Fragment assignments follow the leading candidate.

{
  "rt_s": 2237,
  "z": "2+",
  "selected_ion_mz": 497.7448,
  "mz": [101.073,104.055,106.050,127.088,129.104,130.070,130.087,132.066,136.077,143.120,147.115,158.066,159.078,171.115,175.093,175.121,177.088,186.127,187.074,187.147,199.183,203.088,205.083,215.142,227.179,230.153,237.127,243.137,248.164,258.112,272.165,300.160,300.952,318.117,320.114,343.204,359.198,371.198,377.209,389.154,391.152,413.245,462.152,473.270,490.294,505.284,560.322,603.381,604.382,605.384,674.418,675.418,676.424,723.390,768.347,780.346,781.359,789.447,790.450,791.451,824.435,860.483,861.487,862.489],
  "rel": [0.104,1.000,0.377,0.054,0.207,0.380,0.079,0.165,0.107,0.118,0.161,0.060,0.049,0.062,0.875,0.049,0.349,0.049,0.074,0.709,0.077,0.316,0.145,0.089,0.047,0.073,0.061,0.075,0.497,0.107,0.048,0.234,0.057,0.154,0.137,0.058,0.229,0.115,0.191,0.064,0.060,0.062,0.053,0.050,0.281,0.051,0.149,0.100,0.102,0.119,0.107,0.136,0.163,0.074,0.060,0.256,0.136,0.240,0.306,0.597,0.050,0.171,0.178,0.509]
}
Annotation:
  129.104 y1-H2O
  130.087 y1-NH3
  147.115 y1
  187.147 a2
  215.142 b2
  230.153 y2-H2O
  248.164 y2
  505.284 y4
  780.346 y6
Proposed peptide: TIC[+57.0215]DWATK, 98%
PTMs: carbamidomethylation on C3; Molecular formula: C43H67N11O14S; Precursor mass error: +16.2 ppm; Backbone bonds with an ion: 4 of 7; Protein: 3-methyl-adenine DNA glycosylase I, constitutive (tag, A0A1D2K642); Location: 2-9; Protein's organism: Brochothrix thermosphacta; Precursor neutral mass: 993.475 Da; Order not shown by the fragments: T1-I2, C3-D4, W5-A6
Apparently also in the isolation window: MADAIIETK, charge 2, m/z 496.27; its peaks: b2 203.088, b3 318.117, y3 377.209, b4 389.154, y4 490.294, y5 603.381, y6 674.418, y7 789.447, y8 860.483

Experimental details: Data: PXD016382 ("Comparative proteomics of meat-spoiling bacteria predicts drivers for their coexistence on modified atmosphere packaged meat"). Sample conditions: material: bacterial cells; medium: meat simulation medium; time: exponential growth phase. Enzyme: trypsin. MS instrument: Q Exactive HF-X | fragmentation: HCD.